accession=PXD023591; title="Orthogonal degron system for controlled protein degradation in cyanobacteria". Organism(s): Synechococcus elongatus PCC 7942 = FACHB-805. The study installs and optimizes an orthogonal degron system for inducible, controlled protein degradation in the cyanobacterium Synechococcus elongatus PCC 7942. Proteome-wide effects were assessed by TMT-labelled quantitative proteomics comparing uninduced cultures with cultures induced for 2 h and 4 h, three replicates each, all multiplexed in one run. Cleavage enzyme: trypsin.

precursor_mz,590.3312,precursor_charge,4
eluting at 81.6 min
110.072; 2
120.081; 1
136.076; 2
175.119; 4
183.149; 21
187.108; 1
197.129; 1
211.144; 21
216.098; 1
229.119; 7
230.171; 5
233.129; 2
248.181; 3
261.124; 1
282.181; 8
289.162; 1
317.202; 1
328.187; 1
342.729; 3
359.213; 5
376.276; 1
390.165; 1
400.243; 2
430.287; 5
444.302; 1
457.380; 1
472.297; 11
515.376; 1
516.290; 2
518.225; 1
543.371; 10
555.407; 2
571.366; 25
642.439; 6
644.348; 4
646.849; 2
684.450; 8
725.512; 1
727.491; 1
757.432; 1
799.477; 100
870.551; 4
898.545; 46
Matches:
1. [+229.1629]-SLLVPYEQLNNTLQQVNR 0.90
Calculated monoisotopic mass: 2357.2906 Da
Precursor error: +2.2 ppm
Intensity explained: 13%
Bonds covered: 9 of 17
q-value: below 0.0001
Order not fixed by the main ion series: P5-T12, Q15-V16
Peak assignments:
* 136.076 = Y immonium
* 175.119 = y1
* 230.171 = intact tag
* 289.162 = y2
* 317.202 = b1
* 430.287 = b2
* 515.376 = a3
* 516.290 = y4
* 543.371 = b3
* 642.439 = b4
* 644.348 = y5
* 757.432 = y6